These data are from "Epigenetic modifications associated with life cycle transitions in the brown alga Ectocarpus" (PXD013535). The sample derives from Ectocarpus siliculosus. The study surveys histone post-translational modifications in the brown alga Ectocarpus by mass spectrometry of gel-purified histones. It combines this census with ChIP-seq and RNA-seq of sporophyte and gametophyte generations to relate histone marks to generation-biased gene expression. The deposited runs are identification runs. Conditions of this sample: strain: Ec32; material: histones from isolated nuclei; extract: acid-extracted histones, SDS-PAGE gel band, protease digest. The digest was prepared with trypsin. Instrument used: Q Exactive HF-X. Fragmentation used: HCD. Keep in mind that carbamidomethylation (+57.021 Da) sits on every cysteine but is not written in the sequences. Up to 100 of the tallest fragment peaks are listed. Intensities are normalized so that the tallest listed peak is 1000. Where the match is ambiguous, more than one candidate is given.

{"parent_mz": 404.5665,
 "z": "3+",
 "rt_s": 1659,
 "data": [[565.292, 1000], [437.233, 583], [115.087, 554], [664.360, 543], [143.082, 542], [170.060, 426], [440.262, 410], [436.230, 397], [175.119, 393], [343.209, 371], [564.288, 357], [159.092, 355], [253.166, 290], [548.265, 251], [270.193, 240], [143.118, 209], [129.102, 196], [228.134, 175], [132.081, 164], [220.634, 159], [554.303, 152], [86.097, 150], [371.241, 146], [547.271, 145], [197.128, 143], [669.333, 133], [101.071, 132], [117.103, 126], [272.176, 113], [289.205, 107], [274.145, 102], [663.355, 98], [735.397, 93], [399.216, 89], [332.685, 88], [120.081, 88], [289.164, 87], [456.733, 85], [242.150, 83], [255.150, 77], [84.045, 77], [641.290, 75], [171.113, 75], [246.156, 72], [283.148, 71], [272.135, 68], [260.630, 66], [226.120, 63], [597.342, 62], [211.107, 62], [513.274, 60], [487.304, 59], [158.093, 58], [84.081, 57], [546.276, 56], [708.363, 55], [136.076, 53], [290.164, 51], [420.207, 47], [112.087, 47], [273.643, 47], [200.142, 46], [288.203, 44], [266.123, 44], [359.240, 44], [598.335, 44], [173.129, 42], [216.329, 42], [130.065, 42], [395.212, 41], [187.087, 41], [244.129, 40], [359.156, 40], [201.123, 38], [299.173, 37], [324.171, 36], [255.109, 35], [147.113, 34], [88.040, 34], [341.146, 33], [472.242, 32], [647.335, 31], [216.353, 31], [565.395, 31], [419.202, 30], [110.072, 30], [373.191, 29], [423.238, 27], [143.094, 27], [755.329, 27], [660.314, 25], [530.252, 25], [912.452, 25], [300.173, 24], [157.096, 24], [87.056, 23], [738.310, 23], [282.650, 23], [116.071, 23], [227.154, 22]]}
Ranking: {"RLTPEQQLAR": "90%"}
Mods: none; Mass error: -0.5 ppm; Share of listed intensity explained: 16%; From protein: Ubiquinol cytochrome c reductase subunit QCR7 (QCR, D8LK78); Location: 52-61; Neutral mass: 1210.678 Da
Fragment ions: imm(E-18) = 84.045; imm(L/I) = 86.097; imm(Q) = 101.071; imm(R-17) = 112.087; y_1-17 = 158.093; y_1 = 175.119; y_2 = 246.156; b_2-17 = 253.166; b_2 = 270.193; b_5-18^2 = 290.164; b_5^2 = 299.173; y_3 = 359.240; b_3 = 371.241; y_4 = 487.304; b_5 = 597.342; y_5-17 = 598.335; b_6-17 = 708.363
Probable co-eluting peptide: WIDKDNPPAR, 3+, precursor 404.54. Ions: b_2 = 300.173; y_3 = 343.209; y_4 = 440.262; y_5 = 554.303; y_6 = 669.333; y_8 = 912.452